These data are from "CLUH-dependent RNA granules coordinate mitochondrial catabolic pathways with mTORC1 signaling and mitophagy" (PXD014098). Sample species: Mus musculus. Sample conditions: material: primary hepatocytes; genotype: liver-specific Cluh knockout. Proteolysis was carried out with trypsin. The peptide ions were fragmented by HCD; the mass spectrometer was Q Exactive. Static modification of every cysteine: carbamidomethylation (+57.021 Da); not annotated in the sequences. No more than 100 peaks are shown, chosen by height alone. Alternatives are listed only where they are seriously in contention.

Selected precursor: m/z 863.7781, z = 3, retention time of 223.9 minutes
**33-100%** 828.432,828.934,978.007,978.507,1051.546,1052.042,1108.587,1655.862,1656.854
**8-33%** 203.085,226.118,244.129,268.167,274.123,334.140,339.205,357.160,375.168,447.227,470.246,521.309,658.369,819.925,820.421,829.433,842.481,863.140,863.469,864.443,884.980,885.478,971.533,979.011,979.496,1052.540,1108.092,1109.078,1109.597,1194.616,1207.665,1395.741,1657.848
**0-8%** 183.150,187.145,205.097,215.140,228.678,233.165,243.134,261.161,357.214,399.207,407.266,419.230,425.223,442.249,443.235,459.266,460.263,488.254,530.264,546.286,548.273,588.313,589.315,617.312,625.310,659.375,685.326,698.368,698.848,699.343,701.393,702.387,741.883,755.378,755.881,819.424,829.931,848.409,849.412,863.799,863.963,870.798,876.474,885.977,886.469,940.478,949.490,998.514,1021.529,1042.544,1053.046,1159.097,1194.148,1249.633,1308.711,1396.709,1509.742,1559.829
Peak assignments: y3 +FLK = 407.266, y4 +N = 521.309, y4^2 = 261.161, y5 +H = 658.369, y7 +AL = 842.481, y8 +E = 971.533, y9 +H = 1108.587, y10 +V = 1207.665, y11 +T = 1308.711, y12 +S = 1395.741, y12^2 = 698.368, y14 +PY = 1655.862, y14^2 = 828.432, y15^2 +I = 884.980, y16^2 +E = 949.490, y17^2 +G = 978.007, y18^2 +F = 1051.546, y19^2 +L = 1108.092, b2 +MA = 203.085, b3 +A = 274.123, b4 +T = 375.168, b5 +L = 488.254, y9-NH3^2 = 546.286, y14-H2O^2 = 819.424, y14-NH3^2 = 819.925, y15-NH3^2 = 876.474, y16-H2O^2 = 940.478, y18-H2O^2 = 1042.544, b4-H2O = 357.160, b5-H2O = 470.246, b6-H2O = 617.312, a5 = 460.263, internal TL-CO = 187.145, internal FG = 205.097, internal TL = 215.140, internal AAT-H2O = 226.118, internal EI = 243.134, internal AAT = 244.129, internal FGE = 334.140, internal AATL = 357.214, internal TLFG = 419.230, internal LFGE = 447.227, internal PYSTV = 548.273, y5 M+1 = 659.375, y14-NH3^2 M+1 = 820.421, y14^2 M+1 = 828.934, y14^2 M+2 = 829.433, y14^2 M+3 = 829.931, y15^2 M+1 = 885.478, y15^2 M+2 = 885.977, y17^2 M+1 = 978.507, y17^2 M+2 = 979.011, y18^2 M+1 = 1052.042, y18^2 M+2 = 1052.540, y18^2 M+3 = 1053.046, y9 M+1 = 1109.597, y14 M+1 = 1656.854, y14 M+2 = 1657.848
Assignment: MAATLFGEIPYSTVHEALHNFLK, 0.99
Calculated mass: 2588.3097 Da | Bonds covered: 17 of 22 | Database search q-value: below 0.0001 | Protein: Regulator of microtubule dynamics protein 2 (Rmdn2, Q8BSE0) | Taxon: Mus musculus